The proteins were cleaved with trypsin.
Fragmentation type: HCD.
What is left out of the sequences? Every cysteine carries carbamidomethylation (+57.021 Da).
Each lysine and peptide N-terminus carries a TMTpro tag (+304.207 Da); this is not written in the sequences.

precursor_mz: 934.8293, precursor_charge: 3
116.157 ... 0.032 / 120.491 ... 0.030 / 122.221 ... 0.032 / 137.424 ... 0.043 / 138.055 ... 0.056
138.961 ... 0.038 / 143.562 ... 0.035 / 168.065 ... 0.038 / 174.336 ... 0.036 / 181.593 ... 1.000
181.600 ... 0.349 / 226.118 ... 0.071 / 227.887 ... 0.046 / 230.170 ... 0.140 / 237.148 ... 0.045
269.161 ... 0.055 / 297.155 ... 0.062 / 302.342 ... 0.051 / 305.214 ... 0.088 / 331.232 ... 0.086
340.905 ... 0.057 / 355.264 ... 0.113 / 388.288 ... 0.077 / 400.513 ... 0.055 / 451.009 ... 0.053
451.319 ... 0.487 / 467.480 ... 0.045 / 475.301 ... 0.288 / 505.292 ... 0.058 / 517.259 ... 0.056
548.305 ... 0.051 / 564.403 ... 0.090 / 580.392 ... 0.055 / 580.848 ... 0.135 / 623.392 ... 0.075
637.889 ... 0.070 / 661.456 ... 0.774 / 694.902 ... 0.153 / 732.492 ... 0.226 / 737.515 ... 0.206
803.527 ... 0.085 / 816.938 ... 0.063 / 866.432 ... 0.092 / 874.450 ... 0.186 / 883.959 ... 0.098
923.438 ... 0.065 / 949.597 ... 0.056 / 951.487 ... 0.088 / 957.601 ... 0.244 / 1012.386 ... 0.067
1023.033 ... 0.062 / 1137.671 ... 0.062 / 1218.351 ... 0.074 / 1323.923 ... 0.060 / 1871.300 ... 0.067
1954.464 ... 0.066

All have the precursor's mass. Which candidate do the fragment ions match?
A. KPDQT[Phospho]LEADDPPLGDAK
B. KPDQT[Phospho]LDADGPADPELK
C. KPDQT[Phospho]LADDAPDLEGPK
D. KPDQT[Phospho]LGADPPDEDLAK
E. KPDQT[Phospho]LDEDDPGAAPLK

Answer: E

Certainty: 0.99
Fragment matches:
451.319  y1
564.403  y2
661.456  y3
331.232  y3^2
732.492  y4
803.527  y5
957.601  y7
737.515  b1
949.597  b3
475.301  b3^2
923.438  b10^2
580.848  b5-H3PO4^2
694.902  b7-H3PO4^2
816.938  b9-H3PO4^2
874.450  b10-H3PO4^2
951.487  b12-H3PO4^2
226.118  internal PGA
297.155  internal PGAA
305.214  intact tag